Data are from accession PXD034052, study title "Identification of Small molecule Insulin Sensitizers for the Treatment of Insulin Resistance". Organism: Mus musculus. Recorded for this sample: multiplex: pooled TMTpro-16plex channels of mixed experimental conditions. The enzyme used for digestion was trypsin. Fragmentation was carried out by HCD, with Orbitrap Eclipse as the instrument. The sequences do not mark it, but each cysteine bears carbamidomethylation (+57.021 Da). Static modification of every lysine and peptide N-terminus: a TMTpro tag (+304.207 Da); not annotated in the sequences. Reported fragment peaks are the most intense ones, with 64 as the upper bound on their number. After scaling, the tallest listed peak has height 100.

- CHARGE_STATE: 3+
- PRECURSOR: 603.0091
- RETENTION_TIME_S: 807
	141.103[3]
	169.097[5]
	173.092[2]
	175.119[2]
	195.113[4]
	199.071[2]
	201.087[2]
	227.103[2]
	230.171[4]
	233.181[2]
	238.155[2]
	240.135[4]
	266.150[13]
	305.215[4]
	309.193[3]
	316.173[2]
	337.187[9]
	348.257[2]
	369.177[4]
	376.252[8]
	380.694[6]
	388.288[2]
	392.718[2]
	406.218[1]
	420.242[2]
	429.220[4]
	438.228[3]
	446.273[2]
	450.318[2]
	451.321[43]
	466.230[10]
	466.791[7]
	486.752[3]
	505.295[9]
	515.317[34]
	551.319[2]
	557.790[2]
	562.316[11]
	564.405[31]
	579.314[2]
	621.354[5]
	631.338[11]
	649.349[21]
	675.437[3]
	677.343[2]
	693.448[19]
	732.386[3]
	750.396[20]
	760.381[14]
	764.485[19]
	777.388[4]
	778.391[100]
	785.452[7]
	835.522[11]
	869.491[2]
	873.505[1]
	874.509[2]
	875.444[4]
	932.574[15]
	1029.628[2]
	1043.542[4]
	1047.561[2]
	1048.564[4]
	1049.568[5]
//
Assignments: 451.321 = y1 | 564.405 = y2 | 693.448 = y3 | 764.485 = y4 | 835.522 = y5 | 932.574 = y6 | 466.791 = y6²⁺ | 1029.628 = y7 | 515.317 = y7²⁺ | 376.252 = b1 | 505.295 = b2 | 562.316 = b3 | 649.349 = b4 | 778.391 = b5 | 875.444 = b6 | 1043.542 = b8 | 675.437 = y3-H2O | 631.338 = b4-H2O | 760.381 = b5-H2O | 348.257 = a1 | 621.354 = a4 | 750.396 = a5 | 141.103 = PA-CO internal | 169.097 = PA internal | 173.092 = AE-CO internal | 195.113 = PP internal | 201.087 = AE internal | 227.103 = EP internal | 240.135 = PAA internal | 266.150 = PPA internal | 337.187 = PPAA internal | 369.177 = PAAE internal | 466.230 = PPAAE internal | 579.314 = PPAAEL internal | 305.215 = tag ion
Putative IDs:
  AEGSEPPAAELK - 0.99
Modifications: only the fixed ones | Formula: C67[13C]14H133N15[15N]4O26 | Calculated monoisotopic mass: 1806.0020 Da | Error: +1.9 ppm | Bond coverage: 11 of 11 | Protein match: Transmembrane protein 237 (Tmem237, Q3V0J1) | Precursor neutral mass: 1806.005 Da